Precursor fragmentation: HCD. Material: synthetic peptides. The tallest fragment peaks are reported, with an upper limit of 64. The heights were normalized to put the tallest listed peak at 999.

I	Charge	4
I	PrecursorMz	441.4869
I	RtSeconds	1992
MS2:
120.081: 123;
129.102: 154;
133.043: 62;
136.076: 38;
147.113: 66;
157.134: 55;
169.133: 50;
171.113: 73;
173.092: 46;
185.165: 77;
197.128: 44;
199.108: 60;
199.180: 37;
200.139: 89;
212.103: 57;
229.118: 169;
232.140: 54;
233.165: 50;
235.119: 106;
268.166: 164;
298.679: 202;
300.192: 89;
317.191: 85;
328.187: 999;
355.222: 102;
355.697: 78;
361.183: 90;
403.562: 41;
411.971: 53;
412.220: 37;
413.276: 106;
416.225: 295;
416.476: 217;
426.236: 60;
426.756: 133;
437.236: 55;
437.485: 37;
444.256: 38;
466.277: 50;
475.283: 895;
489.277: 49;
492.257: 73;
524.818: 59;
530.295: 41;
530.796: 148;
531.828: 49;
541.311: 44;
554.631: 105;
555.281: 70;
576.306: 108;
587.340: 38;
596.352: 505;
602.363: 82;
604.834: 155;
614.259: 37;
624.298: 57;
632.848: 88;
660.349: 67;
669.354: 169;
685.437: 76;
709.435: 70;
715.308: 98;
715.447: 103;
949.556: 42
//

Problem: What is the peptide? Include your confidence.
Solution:
  TPNIEC[+57.0215]VPHLIKEGR (confidence 99%)

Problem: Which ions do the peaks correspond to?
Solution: 133.043: imm C(cam), 171.113: a2+, 199.108: b2+, 232.140: y2+, 317.191: y8+++, 361.183: y3+, 403.562: y10+++, 416.225: y14++++, 416.476: y14++++ isotope, 426.236: b4+, 426.756: y7++, 466.277: y8-H2O++, 475.283: y8++, 489.277: y4+, 524.818: y9++, 554.631: y14+++, 555.281: b5+, 602.363: y5+, 604.834: y10++, 614.259: internal-PNIEC[+57.0215], 660.349: y11-H2O++, 669.354: y11++, 715.308: b6+, 715.447: y6+, 949.556: y8+